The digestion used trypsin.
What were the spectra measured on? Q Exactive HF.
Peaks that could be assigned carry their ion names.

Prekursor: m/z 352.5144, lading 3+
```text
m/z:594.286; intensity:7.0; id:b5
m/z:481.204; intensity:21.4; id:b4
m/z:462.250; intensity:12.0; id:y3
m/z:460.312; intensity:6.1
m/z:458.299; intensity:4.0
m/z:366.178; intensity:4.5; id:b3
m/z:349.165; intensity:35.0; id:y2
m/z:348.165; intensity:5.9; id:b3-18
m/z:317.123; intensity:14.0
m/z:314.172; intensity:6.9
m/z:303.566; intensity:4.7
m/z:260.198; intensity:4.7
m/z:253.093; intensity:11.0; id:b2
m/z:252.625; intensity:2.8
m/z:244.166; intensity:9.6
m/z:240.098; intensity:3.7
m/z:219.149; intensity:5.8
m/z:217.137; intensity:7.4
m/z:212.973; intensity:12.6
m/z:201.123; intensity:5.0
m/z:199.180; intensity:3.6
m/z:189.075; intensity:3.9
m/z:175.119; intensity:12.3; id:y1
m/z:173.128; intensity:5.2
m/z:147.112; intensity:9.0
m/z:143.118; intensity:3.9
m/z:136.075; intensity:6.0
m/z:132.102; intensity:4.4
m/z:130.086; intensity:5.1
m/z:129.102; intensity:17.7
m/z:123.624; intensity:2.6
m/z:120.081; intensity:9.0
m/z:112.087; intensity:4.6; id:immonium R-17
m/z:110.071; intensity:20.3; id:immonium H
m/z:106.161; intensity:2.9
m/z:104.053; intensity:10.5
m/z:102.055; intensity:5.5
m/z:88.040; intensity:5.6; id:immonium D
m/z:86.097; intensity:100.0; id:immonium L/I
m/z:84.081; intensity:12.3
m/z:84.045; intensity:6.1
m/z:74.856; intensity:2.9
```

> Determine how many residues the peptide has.
Number of residues: 8.

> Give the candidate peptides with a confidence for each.
HDLDLIC(+71.04)R
Estimated probability: 99%

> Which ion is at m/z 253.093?
The signal at m/z 253.093 corresponds to b2, namely the first 2 residues (HD), charge 1+.

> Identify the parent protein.
Serine/threonine-protein phosphatase PP1-beta catalytic subunit (PPP1CB, Q3SWW9), residues 238 to 245 (other genes whose proteins hold it: 2).

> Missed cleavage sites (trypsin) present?
Missed sites: 0.

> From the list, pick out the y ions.
y1, y2 and y3.